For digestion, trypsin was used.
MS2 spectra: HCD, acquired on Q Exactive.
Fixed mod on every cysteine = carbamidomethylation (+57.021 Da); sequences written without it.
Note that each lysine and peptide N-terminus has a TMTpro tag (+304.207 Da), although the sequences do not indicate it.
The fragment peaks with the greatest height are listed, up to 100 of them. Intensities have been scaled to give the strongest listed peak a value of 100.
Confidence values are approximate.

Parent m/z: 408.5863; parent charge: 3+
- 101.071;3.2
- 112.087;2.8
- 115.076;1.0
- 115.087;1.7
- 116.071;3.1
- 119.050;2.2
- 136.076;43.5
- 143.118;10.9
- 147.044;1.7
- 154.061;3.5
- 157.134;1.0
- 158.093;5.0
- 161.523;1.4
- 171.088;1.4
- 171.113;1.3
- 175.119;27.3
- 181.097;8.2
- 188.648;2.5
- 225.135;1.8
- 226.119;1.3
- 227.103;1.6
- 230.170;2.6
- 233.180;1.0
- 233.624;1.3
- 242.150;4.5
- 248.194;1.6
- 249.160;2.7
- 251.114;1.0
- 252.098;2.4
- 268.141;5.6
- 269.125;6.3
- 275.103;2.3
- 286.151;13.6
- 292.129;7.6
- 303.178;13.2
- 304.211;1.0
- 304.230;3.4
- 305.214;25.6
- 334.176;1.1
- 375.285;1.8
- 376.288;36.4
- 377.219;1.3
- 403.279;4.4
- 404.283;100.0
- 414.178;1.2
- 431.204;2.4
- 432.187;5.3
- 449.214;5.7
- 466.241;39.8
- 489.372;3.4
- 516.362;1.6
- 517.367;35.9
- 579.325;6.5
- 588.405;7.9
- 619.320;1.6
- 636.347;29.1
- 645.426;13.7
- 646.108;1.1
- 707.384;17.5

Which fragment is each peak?
175.119 is y1 +R; 303.178 is y2 +Q; 466.241 is y3 +Y; 233.624 is y3++; 579.325 is y4 +L; 636.347 is y5 +G; 707.384 is y6 +A; 404.283 is b1 +V; 517.367 is b2 +I; 588.405 is b3 +A; 645.426 is b4 +G; 158.093 is y1-NH3; 286.151 is y2-NH3; 449.214 is y3-NH3; 619.320 is y5-NH3; 376.288 is a1; 489.372 is a2; 143.118 is int GL-CO; 171.113 is int GL; 242.150 is int IAG; 292.129 is int YQ; 334.176 is int GLY; 101.071 is imm. Q; 112.087 is imm. R-NH3; 136.076 is imm. Y; 305.214 is whole tag

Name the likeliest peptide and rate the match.
VIAGLYQR
Reliability: very high

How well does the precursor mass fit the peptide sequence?
The theoretical m/z is 408.5859, which gives an error of +1.0 ppm.

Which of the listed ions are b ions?
b1, b2, b3 and b4.

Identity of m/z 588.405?
The annotation at m/z 588.405 is b3, which stands for the first 3 residues (VIA), charge 1+.